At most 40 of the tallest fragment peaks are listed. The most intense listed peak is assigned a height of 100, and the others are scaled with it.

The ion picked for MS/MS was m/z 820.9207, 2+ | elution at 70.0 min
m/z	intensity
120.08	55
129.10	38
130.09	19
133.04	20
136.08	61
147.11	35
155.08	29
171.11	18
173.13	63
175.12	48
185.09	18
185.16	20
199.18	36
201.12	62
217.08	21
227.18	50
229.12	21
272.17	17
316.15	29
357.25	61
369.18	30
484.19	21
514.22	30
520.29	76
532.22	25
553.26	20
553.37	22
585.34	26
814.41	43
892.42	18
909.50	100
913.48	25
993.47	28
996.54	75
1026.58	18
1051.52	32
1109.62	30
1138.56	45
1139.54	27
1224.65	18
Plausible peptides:
1) SLDTDLSPDGSPVPLK	secure, 99%
Modifications: none
Elemental formula: C71H117N17O27
Calculated monoisotopic mass: 1639.8305 Da
Error: -2.2 ppm
Intensity explained: 44%
What each peak is:
- y9, 909.50
- y10, 996.54
- a2, 173.13
- b2, 201.12
- y3, 357.25
- y1-H2O, 129.10
- y1, 147.11
- y11, 1109.62
- b5-H2O, 514.22
- b3, 316.15
- b5, 532.22
- y5, 553.37
- internal PDGSPV, 553.26
- y1-NH3, 130.09
- y12, 1224.65

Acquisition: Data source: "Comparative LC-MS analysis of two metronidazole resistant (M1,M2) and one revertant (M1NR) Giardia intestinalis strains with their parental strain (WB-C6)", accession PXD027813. The sample was taken from Giardia lamblia ATCC 50803. Experimental condition: material: trophozoite cells; medium: TYI-S-33; strain: WB-C6; genotype: parental, metronidazole sensitive. Proteolytic enzyme: trypsin. The instrument was Q Exactive Plus, and the fragmentation method was HCD.